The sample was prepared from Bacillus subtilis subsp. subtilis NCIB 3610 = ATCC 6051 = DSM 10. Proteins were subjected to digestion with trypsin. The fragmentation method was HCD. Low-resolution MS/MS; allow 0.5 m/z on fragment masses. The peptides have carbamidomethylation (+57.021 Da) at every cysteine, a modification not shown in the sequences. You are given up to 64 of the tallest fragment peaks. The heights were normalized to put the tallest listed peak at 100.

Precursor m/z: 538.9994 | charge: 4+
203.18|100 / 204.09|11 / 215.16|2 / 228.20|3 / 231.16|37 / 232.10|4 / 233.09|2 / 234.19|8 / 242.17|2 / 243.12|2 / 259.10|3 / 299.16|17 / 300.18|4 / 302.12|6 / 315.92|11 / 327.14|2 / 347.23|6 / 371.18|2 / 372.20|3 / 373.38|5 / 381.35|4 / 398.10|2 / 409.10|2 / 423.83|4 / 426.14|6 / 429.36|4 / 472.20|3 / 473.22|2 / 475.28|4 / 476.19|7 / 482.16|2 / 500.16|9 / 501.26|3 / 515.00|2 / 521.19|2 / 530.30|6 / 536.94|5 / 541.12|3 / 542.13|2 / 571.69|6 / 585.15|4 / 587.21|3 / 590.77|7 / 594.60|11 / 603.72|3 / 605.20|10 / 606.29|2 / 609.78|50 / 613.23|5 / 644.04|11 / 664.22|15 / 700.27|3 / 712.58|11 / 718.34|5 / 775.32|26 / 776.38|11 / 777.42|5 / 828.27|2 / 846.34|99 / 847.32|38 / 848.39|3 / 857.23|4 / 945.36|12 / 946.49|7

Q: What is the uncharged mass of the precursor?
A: Applying (m/z − 1.00728) × 4 yields 2151.968 Da.

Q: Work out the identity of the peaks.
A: 315.92 y5++; 536.94 y9++; 594.60 y10++ +D; 644.04 y11++ +V; 712.58 y12++ +H; 609.78 y16+++; 664.22 y17+++ +Y; 327.14 b2 +YY; 500.16 y4-NH3; 299.16 a2; 501.26 y4-NH3 M+1

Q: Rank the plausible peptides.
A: YYGGCEHVDVVEDIARDR
Reliability: 99%

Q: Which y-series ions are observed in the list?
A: y5, y9, y10, y11, y12, y16 and y17.

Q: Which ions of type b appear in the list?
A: b2.

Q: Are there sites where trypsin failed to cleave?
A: 1; cleavage was missed after R16.

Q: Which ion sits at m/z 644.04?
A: That's y11++ at m/z 644.04, in other words the last 11 residues (VDVVEDIARDR), charge 2+.